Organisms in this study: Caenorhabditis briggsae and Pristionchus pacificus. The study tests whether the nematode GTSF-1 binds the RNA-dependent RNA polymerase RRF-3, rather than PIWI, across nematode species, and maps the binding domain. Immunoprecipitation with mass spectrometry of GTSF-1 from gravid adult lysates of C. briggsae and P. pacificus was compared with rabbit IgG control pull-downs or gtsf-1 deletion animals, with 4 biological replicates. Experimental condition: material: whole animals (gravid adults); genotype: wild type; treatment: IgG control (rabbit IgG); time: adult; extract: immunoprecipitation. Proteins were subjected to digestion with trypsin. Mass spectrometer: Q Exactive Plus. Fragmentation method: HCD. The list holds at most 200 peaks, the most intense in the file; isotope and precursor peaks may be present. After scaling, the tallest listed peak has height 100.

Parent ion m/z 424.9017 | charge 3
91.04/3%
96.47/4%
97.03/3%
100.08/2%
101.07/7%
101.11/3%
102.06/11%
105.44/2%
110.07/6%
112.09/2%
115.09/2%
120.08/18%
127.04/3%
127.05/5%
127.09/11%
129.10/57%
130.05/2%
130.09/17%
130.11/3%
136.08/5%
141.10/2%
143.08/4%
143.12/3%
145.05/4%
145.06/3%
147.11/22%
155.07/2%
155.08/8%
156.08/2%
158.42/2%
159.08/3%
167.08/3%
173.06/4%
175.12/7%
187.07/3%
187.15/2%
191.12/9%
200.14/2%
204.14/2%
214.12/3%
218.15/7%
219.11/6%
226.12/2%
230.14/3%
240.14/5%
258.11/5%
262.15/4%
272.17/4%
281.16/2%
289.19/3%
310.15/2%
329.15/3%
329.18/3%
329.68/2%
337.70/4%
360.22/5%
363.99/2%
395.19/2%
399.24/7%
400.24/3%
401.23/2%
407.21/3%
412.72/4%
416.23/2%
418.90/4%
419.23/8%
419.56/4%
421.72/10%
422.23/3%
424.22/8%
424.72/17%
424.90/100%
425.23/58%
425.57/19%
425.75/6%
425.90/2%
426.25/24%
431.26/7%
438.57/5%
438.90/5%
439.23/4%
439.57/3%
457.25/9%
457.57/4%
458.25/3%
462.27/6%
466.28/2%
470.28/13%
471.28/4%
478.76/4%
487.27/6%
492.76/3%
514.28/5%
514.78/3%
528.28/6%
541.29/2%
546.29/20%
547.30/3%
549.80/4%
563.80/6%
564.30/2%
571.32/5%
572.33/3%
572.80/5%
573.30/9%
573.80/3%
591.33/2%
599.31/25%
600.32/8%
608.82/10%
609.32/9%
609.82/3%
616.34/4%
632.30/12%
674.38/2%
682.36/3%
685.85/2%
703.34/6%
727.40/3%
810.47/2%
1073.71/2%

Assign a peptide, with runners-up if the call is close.
RLEAEKDAAAAK (confidence 99%)

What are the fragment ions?
imm K (101.11) | imm E (102.06) | imm R-NH3 (112.09) | b2-NH3++ (127.09) | y1-H2O (129.10) | y1-NH3 (130.09) | y1-H2O 13C (130.11) | y1 (147.11) | b3-H2O++ (191.12) | y2-H2O (200.14) | internal AAA (214.12) | y2 (218.15) | internal DAA (258.11) | y3 (289.19) | internal DAAA (329.15) | y7-NH3++ (329.18) | y7++ (337.70) | y4 (360.22) | b3 (399.24) | b3 13C (400.24) | b7-H2O++ (412.72) | parent-H2O+++ (418.90) | parent-NH3+++ (419.23) | parent-NH3+++ 13C (419.56) | b7++ (421.72) | parent+++ (424.90) | parent+++ 13C (425.23) | parent+++ 13C2 (425.57) | parent+++ 13C3 (425.90) | y5 (431.26) | b8++ (457.25) | b4 (470.28) | b4 13C (471.28) | b9++ (492.76) | b10++ (528.28) | y6 (546.29) | y6 13C (547.30) | y11-H2O++ (549.80) | b11++ (563.80) | b11++ 13C (564.30) | a5 (571.32) | b5 (599.31) | b5 13C (600.32) | y7 (674.38)

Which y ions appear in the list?
y1, y2, y3, y4, y5, y6 and y7.